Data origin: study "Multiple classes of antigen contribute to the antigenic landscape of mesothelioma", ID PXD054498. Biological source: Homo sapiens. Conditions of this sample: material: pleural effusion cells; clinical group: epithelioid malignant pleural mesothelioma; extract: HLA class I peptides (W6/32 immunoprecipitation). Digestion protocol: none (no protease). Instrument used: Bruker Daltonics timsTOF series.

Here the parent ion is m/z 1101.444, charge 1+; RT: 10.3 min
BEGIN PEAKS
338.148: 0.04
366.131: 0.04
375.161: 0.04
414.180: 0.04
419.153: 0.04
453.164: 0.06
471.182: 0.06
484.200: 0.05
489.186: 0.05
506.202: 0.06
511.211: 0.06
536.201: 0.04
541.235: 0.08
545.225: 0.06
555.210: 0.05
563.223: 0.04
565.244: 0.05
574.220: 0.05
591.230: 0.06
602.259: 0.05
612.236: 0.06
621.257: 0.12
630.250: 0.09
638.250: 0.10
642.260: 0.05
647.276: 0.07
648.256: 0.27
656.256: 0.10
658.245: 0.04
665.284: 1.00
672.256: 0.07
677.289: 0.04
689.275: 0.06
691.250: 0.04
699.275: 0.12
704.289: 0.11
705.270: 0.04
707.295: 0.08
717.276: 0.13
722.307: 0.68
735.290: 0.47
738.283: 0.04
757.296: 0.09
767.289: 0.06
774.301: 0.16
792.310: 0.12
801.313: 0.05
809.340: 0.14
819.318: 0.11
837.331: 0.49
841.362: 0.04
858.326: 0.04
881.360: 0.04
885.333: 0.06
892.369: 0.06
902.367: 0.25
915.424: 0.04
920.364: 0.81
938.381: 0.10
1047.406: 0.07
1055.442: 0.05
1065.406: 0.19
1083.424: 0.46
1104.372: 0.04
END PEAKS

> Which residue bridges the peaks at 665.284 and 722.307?
Taking the difference yields 57.023, in agreement with glycine (G), residue mass 57.021.

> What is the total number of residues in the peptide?
It has 11 residues.

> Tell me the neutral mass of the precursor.
The value is 1100.437 Da, the product of (m/z − 1.00728) and 1.

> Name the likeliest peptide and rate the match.
YTDGPGGSGQY
Confidence: 0.99

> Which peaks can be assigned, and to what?
511.211 → y5
591.230 → b6
630.250 → b7-H2O
647.276 → y7-H2O
648.256 → b7
665.284 → y7
704.289 → y8-H2O
705.270 → y8-NH3
707.295 → a8
717.276 → b8-H2O
722.307 → y8
735.290 → b8
774.301 → b9-H2O
792.310 → b9
819.318 → y9-H2O
837.331 → y9
892.369 → a10
902.367 → b10-H2O
920.364 → b10
938.381 → y10
1083.424 → p-H2O

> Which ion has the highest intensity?
The signal at m/z 665.284 corresponds to y7, namely the last 7 residues (PGGSGQY), charge 1+.